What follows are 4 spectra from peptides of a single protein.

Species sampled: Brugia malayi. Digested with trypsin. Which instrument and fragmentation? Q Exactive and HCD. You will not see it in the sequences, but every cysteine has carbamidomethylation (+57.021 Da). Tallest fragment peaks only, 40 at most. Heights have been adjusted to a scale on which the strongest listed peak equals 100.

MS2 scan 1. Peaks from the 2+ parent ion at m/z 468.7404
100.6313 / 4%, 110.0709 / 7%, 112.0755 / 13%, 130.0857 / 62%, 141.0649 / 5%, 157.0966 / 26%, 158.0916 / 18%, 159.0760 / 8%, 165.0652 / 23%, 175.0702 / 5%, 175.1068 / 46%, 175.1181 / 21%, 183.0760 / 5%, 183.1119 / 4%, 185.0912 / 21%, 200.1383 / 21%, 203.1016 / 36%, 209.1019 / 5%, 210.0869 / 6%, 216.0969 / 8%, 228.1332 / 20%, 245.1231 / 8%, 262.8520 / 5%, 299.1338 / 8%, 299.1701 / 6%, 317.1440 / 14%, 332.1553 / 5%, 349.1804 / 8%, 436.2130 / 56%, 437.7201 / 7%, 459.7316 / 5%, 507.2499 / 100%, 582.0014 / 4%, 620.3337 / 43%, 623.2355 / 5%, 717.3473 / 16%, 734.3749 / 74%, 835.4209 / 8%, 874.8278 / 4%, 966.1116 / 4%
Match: TTNLASSSR, probability 0.99
Identified fragments:
| m/z | ion |
|---|---|
| 141.0649 | int(AS-H2O) |
| 158.0916 | y1-NH3 |
| 159.0760 | int(AS) |
| 175.0702 | int(SS) |
| 175.1068 | a2 |
| 175.1181 | y1 |
| 185.0912 | b2-H2O |
| 200.1383 | int(NL-CO) |
| 203.1016 | b2 |
| 216.0969 | int(TN) |
| 228.1332 | int(NL) |
| 245.1231 | y2-NH3 |
| 299.1338 | b3-H2O |
| 299.1701 | int(NLA) |
| 317.1440 | b3 |
| 332.1553 | y3-NH3 |
| 349.1804 | y3 |
| 436.2130 | y4 |
| 459.7316 | precursor-H2O^2+ |
| 507.2499 | y5 |
| 620.3337 | y6 |
| 717.3473 | y7-NH3 |
| 734.3749 | y7 |
| 835.4209 | y8 |

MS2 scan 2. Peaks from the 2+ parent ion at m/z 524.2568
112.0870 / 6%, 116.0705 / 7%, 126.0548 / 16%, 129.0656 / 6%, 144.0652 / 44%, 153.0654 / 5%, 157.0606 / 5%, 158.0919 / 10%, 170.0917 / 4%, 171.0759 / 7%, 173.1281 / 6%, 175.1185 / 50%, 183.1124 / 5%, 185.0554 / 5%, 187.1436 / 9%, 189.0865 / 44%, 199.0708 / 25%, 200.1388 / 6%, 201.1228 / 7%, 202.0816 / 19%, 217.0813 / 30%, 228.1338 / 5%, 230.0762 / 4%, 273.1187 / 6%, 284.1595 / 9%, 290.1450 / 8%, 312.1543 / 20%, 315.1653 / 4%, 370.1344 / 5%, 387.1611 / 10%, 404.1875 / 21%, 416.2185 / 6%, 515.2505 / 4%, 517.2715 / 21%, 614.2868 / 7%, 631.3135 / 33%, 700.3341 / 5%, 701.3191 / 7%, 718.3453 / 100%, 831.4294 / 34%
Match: DTLSNLNDR, probability 0.99
Identified fragments:
| m/z | ion |
|---|---|
| 112.0870 | imm. R-NH3 |
| 158.0919 | y1-NH3 |
| 173.1281 | int(LS-CO) |
| 175.1185 | y1 |
| 183.1124 | int(LS-H2O) |
| 189.0865 | a2 |
| 199.0708 | b2-H2O |
| 200.1388 | int(NL-CO) |
| 201.1228 | int(LS) |
| 202.0816 | int(SN) |
| 217.0813 | b2 |
| 228.1338 | int(NL) |
| 230.0762 | int(ND) |
| 273.1187 | y2-NH3 |
| 290.1450 | y2 |
| 312.1543 | b3-H2O |
| 315.1653 | int(LSN) |
| 387.1611 | y3-NH3 |
| 404.1875 | y3 |
| 416.2185 | y7^2+ |
| 515.2505 | precursor-H2O^2+ |
| 517.2715 | y4 |
| 614.2868 | y5-NH3 |
| 631.3135 | y5 |
| 700.3341 | y6-H2O |
| 701.3191 | y6-NH3 |
| 718.3453 | y6 |
| 831.4294 | y7 |

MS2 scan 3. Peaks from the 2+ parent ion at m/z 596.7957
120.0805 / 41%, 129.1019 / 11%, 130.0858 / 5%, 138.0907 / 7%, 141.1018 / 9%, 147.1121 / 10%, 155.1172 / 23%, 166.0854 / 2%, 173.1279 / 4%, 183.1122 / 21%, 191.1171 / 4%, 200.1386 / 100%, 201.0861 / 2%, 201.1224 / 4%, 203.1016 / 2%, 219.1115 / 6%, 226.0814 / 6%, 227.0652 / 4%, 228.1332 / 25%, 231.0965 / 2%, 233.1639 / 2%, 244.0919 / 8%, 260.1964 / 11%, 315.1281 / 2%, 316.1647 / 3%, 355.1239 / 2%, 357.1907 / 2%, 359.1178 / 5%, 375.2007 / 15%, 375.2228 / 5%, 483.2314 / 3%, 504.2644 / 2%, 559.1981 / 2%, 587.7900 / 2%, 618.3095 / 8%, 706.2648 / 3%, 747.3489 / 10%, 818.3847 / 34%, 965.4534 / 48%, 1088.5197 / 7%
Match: NLFAENEDLK, probability 0.99
Identified fragments:
| m/z | ion |
|---|---|
| 120.0805 | imm. F |
| 129.1019 | y1-H2O |
| 130.0858 | y1-NH3 |
| 147.1121 | y1 |
| 191.1171 | int(FA-CO) |
| 200.1386 | a2 |
| 201.0861 | int(AE) |
| 219.1115 | int(FA) |
| 226.0814 | int(EN-H2O) |
| 228.1332 | b2 |
| 244.0919 | int(EN) |
| 260.1964 | y2 |
| 315.1281 | int(AEN) |
| 357.1907 | b3-H2O |
| 359.1178 | int(NED) |
| 375.2007 | b3 |
| 375.2228 | y3 |
| 483.2314 | y8^2+ |
| 504.2644 | y4 |
| 587.7900 | precursor-H2O^2+ |
| 618.3095 | y5 |
| 747.3489 | y6 |
| 818.3847 | y7 |
| 965.4534 | y8 |

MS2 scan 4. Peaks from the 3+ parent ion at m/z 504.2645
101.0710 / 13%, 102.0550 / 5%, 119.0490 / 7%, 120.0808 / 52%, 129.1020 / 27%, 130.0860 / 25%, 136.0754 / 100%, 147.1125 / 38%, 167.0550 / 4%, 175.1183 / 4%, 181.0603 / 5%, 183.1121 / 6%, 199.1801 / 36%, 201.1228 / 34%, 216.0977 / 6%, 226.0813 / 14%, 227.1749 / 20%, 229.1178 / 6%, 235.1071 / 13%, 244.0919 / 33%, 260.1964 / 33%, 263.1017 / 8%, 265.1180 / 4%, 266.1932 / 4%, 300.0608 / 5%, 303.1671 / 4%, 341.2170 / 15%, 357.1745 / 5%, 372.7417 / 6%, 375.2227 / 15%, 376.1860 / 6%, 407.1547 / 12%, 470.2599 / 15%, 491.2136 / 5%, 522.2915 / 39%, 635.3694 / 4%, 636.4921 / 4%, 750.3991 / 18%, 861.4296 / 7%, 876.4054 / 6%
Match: LLNEYQDLFDLK, probability 0.99
Identified fragments:
| m/z | ion |
|---|---|
| 101.0710 | imm. Q |
| 102.0550 | imm. E |
| 120.0808 | imm. F |
| 129.1020 | y1-H2O |
| 130.0860 | y1-NH3 |
| 136.0754 | imm. Y |
| 147.1125 | y1 |
| 199.1801 | a2 |
| 201.1228 | int(DL-CO) |
| 216.0977 | int(NE-CO) |
| 226.0813 | int(NE-H2O) |
| 227.1749 | b2 |
| 229.1178 | int(DL) |
| 235.1071 | int(FD-CO) |
| 244.0919 | int(NE) |
| 260.1964 | y2 |
| 263.1017 | int(FD) |
| 341.2170 | b3 |
| 357.1745 | int(LNE) |
| 375.2227 | y3 |
| 376.1860 | int(DLF) |
| 407.1547 | int(NEY) |
| 470.2599 | b4 |
| 491.2136 | int(DLFD) |
| 522.2915 | y4 |
| 635.3694 | y5 |
| 750.3991 | y6 |
| 861.4296 | y7-NH3 |
| 876.4054 | b7 |

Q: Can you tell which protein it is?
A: BMA-LMN-1, isoform c (Bma-lmn-1, A0A1I9G628).

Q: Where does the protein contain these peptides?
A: TTNLASSSR (13-21), DTLSNLNDR (58-66), NLFAENEDLK (189-198), LLNEYQDLFDLK (376-387).

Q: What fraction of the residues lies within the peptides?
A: 40 out of 598 residues (7%).